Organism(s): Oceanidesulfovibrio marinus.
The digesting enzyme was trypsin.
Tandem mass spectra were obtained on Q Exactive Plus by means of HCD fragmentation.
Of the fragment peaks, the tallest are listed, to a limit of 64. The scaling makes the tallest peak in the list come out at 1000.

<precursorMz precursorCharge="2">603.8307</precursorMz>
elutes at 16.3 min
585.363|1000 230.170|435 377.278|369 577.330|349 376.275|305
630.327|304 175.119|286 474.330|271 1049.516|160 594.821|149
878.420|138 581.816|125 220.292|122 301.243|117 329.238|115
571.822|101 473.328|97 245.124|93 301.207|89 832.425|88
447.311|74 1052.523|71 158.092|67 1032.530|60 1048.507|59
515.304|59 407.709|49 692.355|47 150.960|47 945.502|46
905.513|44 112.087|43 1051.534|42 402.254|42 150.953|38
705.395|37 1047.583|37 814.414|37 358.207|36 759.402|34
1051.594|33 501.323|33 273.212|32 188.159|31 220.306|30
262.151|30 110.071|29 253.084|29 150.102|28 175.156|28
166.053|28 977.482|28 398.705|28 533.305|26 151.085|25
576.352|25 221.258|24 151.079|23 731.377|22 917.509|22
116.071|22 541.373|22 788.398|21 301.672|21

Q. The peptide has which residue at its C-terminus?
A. Arginine (R).

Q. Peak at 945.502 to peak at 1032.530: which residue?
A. They sit 87.028 apart, and that matches serine (S) (residue mass 87.032).

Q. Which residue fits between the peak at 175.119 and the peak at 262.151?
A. Gap 87.032: serine (S), residue mass 87.032.

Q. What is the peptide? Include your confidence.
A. (tmt)-VGEDTTLSR (99%)

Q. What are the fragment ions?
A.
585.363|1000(?) 230.170|435(whole tag) 377.278|369(?) 577.330|349(y5) 376.275|305(?)
630.327|304(b4) 175.119|286(y1) 474.330|271(?) 1049.516|160(?) 594.821|149(prec-H2O 2+)
878.420|138(y8) 581.816|125(?) 220.292|122(?) 301.243|117(a1) 329.238|115(b1)
571.822|101(?) 473.328|97(?) 245.124|93(y2-NH3) 301.207|89(?) 832.425|88(b6)
447.311|74(?) 1052.523|71(?) 158.092|67(y1-NH3) 1032.530|60(b8) 1048.507|59(?)
515.304|59(b3) 407.709|49(?) 692.355|47(y6) 150.960|47(?) 945.502|46(b7)
905.513|44(?) 112.087|43(Imm-R-NH3) 1051.534|42(?) 402.254|42(?) 150.953|38(?)
705.395|37(?) 1047.583|37(?) 814.414|37(b6-H2O) 358.207|36(y3-NH3) 759.402|34(?)
1051.594|33(?) 501.323|33(?) 273.212|32(?) 188.159|31(?) 220.306|30(?)
262.151|30(y2) 110.071|29(?) 253.084|29(?) 150.102|28(?) 175.156|28(?)
166.053|28(?) 977.482|28(?) 398.705|28(?) 533.305|26(?) 151.085|25(?)
576.352|25(?) 221.258|24(?) 151.079|23(?) 731.377|22(b5) 917.509|22(a7)
116.071|22(?) 541.373|22(?) 788.398|21(?) 301.672|21(?)

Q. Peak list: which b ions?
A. b1, b3, b4, b5, b6, b7 and b8.